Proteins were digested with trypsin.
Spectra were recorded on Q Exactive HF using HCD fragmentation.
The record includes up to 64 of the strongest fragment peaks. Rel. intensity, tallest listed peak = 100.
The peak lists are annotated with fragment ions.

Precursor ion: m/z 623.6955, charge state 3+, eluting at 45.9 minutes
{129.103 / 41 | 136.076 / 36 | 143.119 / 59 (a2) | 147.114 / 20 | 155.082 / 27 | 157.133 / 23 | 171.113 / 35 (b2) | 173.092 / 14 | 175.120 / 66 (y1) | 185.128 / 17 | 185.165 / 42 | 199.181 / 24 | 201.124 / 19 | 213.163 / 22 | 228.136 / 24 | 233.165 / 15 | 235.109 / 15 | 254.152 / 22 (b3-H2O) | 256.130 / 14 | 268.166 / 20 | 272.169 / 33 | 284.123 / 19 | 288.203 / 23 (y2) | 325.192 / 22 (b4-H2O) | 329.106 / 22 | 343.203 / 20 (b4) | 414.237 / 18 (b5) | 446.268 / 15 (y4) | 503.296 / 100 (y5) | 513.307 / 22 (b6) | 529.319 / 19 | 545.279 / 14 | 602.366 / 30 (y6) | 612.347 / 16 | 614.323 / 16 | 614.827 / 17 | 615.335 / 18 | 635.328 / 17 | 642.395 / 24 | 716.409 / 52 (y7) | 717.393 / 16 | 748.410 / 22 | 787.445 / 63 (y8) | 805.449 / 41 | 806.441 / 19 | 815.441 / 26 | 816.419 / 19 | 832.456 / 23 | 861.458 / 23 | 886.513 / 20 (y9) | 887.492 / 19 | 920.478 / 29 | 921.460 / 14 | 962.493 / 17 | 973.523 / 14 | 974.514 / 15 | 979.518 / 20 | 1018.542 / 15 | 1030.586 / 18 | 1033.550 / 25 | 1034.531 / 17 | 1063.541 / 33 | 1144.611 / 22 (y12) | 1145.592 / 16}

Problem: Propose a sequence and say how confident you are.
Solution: GITAAVVINGSVANVGGTLR
Confidence: 0.99

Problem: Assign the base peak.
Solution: m/z 503.296, ion y5, the last 5 residues (GGTLR), charge 1+.